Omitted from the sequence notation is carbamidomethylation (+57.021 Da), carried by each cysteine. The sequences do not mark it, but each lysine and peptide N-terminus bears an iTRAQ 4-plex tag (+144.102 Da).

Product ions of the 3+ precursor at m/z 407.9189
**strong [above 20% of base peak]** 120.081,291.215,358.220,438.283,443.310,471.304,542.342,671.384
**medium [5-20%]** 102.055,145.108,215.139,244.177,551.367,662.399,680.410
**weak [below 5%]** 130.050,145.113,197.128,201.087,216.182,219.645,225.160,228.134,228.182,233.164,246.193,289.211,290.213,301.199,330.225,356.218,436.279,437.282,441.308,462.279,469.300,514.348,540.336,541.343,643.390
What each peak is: {"Imm-E": 102.055, "Imm-F": 120.081, "tag ion": 145.108, "int. AE": 201.087, "a1+": 216.182, "y2++": 219.645, "int. NL": 228.134, "b1+": 244.177, "y1+": 291.215, "a2+": 330.225, "b2+": 358.220, "y2+": 438.283, "a3+": 443.310, "b3+": 471.304, "a4+": 514.348, "b4+": 542.342, "y3+": 551.367, "a5+": 643.390, "y4-H2O+": 662.399, "b5+": 671.384, "y4+": 680.410}
Proposed peptide: VNLAELFK
Assignment confidence: very high
Other contenders: n/a
Elemental formula: C52[13C]6H96N12[15N]2O14; Precursor mass error: -1.9 ppm; Intensity explained: 90%; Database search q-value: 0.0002; Source protein: Peroxiredoxin-5, mitochondrial (Prdx5, P99029); Position in protein: 72-79; Species: Mus musculus; Residues whose order the peaks leave open: none

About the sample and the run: Taxon: Mus musculus. The sample: material: sperm; itraq mix: Cmtm4 knockout and wild type. Protease: trypsin. Acquired on Q Exactive.